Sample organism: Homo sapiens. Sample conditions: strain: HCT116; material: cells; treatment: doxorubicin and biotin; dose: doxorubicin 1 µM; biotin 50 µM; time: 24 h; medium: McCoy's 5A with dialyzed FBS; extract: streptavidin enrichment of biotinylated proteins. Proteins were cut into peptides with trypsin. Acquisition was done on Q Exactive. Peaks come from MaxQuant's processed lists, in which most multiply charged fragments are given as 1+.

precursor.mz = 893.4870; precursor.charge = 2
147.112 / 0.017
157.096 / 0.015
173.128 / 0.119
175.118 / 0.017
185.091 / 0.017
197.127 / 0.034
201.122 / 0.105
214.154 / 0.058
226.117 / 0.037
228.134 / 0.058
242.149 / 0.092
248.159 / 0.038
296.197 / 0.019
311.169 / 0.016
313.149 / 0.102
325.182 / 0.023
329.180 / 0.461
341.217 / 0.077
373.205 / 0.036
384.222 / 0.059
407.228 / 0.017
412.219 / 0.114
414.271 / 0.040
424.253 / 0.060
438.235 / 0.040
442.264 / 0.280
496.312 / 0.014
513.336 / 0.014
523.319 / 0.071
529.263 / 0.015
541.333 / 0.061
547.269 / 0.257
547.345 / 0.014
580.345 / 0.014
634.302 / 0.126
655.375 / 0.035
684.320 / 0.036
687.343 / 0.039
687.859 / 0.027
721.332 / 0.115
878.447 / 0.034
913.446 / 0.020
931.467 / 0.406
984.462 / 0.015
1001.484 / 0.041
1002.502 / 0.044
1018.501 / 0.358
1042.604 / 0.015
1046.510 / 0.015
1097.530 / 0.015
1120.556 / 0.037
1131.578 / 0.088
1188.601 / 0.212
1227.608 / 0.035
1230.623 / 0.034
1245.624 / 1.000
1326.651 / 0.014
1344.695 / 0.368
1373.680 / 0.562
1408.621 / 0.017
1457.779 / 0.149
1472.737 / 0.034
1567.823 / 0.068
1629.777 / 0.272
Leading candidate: TVQLVGGLSPLSSPSDTK, very strong, 99%
Mods: none; Error: +4.2 ppm; Bonds covered: 13 of 17; Measured neutral mass: 1784.959 Da
Matched peaks:
147.112 / 0.017 "y1"
157.096 / 0.015 "internal VG"
173.128 / 0.119 "a2"
175.118 / 0.017 "?"
185.091 / 0.017 "internal SP"
197.127 / 0.034 "?"
201.122 / 0.105 "b2"
214.154 / 0.058 "internal QL-CO"
226.117 / 0.037 "?"
228.134 / 0.058 "internal VQ"
242.149 / 0.092 "internal QL"
248.159 / 0.038 "y2"
296.197 / 0.019 "?"
311.169 / 0.016 "b3-H2O"
313.149 / 0.102 "?"
325.182 / 0.023 "?"
329.180 / 0.461 "b3"
341.217 / 0.077 "internal VQL"
373.205 / 0.036 "?"
384.222 / 0.059 "?"
407.228 / 0.017 "?"
412.219 / 0.114 "?"
414.271 / 0.040 "a4"
424.253 / 0.060 "b4-H2O"
438.235 / 0.040 "?"
442.264 / 0.280 "b4"
496.312 / 0.014 "?"
513.336 / 0.014 "a5"
523.319 / 0.071 "b5-H2O"
529.263 / 0.015 "y5-H2O"
541.333 / 0.061 "b5"
547.269 / 0.257 "y5"
547.345 / 0.014 "?"
580.345 / 0.014 "b6-H2O"
634.302 / 0.126 "y6"
655.375 / 0.035 "b7"
684.320 / 0.036 "?"
687.343 / 0.039 "?"
687.859 / 0.027 "?"
721.332 / 0.115 "y7"
878.447 / 0.034 "?"
913.446 / 0.020 "?"
931.467 / 0.406 "y9"
984.462 / 0.015 "?"
1001.484 / 0.041 "?"
1002.502 / 0.044 "?"
1018.501 / 0.358 "y10"
1042.604 / 0.015 "?"
1046.510 / 0.015 "?"
1097.530 / 0.015 "?"
1120.556 / 0.037 "?"
1131.578 / 0.088 "y11"
1188.601 / 0.212 "y12"
1227.608 / 0.035 "y13-H2O"
1230.623 / 0.034 "?"
1245.624 / 1.000 "y13"
1326.651 / 0.014 "?"
1344.695 / 0.368 "y14"
1373.680 / 0.562 "?"
1408.621 / 0.017 "?"
1457.779 / 0.149 "y15"
1472.737 / 0.034 "?"
1567.823 / 0.068 "y16-H2O"
1629.777 / 0.272 "?"